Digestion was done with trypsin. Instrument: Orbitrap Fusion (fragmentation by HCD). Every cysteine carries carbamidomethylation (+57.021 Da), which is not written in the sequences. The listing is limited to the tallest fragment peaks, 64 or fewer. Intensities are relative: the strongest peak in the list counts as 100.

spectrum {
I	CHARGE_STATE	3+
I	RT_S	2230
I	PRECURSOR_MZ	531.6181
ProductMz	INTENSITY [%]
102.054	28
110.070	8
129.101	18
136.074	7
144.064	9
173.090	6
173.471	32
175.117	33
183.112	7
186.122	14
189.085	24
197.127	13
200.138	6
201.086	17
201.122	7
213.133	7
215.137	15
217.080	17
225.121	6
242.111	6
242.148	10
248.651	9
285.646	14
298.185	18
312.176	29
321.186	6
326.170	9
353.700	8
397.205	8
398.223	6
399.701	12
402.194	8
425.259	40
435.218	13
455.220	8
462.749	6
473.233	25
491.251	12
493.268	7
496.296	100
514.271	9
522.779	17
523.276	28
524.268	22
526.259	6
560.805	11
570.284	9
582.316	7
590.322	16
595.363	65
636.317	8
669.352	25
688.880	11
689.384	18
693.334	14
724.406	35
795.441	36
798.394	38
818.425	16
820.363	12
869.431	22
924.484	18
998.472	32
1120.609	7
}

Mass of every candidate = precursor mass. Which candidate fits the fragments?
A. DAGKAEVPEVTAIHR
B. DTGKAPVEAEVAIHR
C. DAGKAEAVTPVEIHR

B.

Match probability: 99%
Fragment matches: 496.30 -> y4, 595.36 -> y5, 425.26 -> y3, 798.39 -> b8, 795.44 -> y7, 724.41 -> y6, 175.12 -> y1, 998.47 -> b10, 312.18 -> y2, 102.05 -> imm. E, 473.23 -> b5, 669.35 -> b7, 189.09 -> a2, 869.43 -> b9, 298.19 -> y5^2, 924.48 -> y8, 689.38 -> y13^2+i, 201.09 -> int EA, 217.08 -> b2, 186.12 -> int GK, 285.65 -> b6^2, 197.13 -> int PV, 435.22 -> b9^2, 399.70 -> b8^2, 688.88 -> y13^2, 560.81 -> y10^2, 570.28 -> b6, 326.17 -> int PVE, 248.65 -> y4^2, 402.19 -> b4, 455.22 -> b5-18, 397.21 -> int APVE, 353.70 -> y6-18^2, 110.07 -> imm. H, 213.13 -> y3^2, 1120.61 -> y10, 398.22 -> y7^2, 173.09 -> int EA-28, 200.14 -> int KA, 462.75 -> y8^2